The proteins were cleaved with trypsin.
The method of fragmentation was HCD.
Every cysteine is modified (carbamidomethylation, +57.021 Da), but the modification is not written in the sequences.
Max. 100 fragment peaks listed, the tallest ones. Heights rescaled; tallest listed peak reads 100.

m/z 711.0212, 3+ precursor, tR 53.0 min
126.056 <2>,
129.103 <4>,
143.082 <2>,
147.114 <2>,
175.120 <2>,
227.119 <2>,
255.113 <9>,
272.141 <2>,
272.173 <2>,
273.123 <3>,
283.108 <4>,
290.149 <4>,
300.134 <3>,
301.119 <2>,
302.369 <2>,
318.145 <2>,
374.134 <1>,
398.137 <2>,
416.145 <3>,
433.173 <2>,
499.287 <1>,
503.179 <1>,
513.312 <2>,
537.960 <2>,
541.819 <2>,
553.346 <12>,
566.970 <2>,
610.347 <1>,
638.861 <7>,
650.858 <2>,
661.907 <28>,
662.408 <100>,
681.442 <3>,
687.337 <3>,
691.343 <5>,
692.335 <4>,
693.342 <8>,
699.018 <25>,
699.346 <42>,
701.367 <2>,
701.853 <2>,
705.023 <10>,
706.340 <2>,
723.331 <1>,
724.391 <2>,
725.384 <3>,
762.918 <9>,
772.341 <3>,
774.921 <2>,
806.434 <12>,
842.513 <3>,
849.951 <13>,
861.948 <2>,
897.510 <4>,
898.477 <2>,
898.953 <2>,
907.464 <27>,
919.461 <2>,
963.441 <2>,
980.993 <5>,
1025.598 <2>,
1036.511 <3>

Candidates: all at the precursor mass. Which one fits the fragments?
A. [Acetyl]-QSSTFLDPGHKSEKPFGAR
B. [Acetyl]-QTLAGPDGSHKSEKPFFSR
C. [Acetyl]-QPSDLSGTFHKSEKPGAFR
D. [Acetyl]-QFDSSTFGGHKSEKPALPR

Which one? D, [Acetyl]-QFDSSTFGGHKSEKPALPR.

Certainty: 99%
Peak identities: 907.46: y17^2; 849.95: y16^2; 553.35: y5; 806.43: y15^2; 705.02: prec-18^3; 762.92: y14^2; 638.86: y12^2; 980.99: y18^2; 290.15: a2; 897.51: y8; 681.44: y6; 416.15: b3-17; 300.13: b2-18; 143.08: a1; 301.12: b2-17; 175.12: y1; 318.15: b2; 898.95: y17-17^2; 433.17: b3; 566.97: y16^3; 272.17: y2; 513.31: y9^2; 503.18: b4-17; 610.35: y11^2